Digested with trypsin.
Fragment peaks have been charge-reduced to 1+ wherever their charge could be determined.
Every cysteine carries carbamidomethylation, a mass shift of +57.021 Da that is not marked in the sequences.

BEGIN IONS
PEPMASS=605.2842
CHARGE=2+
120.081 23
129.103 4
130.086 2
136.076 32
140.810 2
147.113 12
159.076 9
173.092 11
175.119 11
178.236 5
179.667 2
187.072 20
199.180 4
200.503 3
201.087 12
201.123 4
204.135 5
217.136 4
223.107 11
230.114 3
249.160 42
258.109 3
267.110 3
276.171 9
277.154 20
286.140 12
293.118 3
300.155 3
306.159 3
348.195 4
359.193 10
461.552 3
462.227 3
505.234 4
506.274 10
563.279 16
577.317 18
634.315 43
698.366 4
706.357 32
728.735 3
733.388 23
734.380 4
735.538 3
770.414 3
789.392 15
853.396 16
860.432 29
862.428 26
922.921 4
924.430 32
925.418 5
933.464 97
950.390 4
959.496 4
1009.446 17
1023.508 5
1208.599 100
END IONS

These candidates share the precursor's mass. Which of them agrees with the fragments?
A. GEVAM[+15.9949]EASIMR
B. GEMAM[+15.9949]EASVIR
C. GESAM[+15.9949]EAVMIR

A, sequence GEVAM[+15.9949]EASIMR. Count of matched b and y ions: 10 for A, 3 for B and 3 for C.

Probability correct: 99%
Annotated peaks:
y8 924.430
y6 706.357
y8-CH4SO 860.432
b2 187.072
y5 577.317
y7 853.396
y7-CH4SO 789.392
b3 286.140
y1 175.119
y4 506.274
a2 159.076
y9 1023.508
y9-CH4SO 959.496
y2 306.159
int(EVA) 300.155